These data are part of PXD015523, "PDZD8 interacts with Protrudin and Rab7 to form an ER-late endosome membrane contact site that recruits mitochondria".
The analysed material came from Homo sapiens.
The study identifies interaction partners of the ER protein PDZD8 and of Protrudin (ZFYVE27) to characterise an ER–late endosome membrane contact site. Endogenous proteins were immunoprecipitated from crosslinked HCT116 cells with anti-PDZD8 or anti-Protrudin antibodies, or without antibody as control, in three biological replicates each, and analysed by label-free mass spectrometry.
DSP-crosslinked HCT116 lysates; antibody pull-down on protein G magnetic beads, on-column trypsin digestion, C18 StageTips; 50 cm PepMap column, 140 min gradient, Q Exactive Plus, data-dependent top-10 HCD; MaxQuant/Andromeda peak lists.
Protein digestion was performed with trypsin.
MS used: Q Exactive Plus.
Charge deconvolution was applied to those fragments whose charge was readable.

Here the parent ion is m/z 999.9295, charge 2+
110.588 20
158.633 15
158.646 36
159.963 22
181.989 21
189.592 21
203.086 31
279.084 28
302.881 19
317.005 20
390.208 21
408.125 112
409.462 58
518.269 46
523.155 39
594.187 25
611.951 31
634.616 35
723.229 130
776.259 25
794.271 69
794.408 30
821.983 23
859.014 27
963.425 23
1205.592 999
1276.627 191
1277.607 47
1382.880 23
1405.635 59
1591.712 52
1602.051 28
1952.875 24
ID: M[+15.9949]MEDAEAPGEQLYQQSR (moderate); alternatively MM[+15.9949]EDAEAPGEQLYQQSR (very weak)
Protein match: UPF0449 protein C19orf25 (C19orf25, Q9UFG5); Protein's organism: Homo sapiens; Neutral mass: 1997.844 Da
Fragment annotation for the first candidate: 279.084 [b2]; 390.208 [y3]; 408.125 [b3]; 518.269 [y4]; 523.155 [b4]; 594.187 [b5]; 723.229 [b6]; 776.259 [b7-H2O]; 794.271 [b7]; 794.408 [y6]; 1205.592 [y10]; 1276.627 [y11]; 1591.712 [y14]